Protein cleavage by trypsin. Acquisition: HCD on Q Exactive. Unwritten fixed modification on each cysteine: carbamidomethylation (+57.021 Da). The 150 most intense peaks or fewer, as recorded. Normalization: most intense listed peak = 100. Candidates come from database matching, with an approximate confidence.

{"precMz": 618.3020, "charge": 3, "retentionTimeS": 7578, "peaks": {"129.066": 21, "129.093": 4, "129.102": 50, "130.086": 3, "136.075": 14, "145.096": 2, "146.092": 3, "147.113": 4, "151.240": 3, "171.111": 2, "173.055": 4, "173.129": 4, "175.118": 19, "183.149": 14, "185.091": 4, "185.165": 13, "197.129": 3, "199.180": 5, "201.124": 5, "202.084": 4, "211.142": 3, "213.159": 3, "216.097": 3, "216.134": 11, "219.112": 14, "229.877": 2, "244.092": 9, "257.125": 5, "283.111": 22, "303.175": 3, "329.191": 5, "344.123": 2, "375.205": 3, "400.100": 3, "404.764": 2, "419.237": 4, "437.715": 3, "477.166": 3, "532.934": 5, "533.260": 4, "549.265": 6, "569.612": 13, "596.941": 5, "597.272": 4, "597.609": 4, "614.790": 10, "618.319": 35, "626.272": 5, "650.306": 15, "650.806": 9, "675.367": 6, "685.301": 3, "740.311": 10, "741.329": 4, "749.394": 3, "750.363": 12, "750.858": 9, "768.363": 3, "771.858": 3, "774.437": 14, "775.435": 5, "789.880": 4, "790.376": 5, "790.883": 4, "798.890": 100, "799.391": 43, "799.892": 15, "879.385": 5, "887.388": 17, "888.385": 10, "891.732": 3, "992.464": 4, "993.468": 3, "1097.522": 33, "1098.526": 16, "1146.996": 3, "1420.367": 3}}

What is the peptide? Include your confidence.
GAQPSLASNYDSSRPFR
Chance of being right: 99%
Other candidates: none found

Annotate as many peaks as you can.
y14(2+) at 798.890, y14(2+) iso1 at 799.391, b2 at 129.066, y1 at 175.118, y14(2+) iso2 at 799.892, y11(2+) at 650.306, imm. Y at 136.075, y13(2+) at 750.363, y10(2+) at 614.790, y11(2+) iso1 at 650.806, y13(2+) iso1 at 750.858, b3 at 257.125, y14-NH3(2+) at 790.376, y3 at 419.237, y14-NH3(2+) iso1 at 790.883, y14-H2O(2+) at 789.880, y6 at 749.394, y6(2+) at 375.205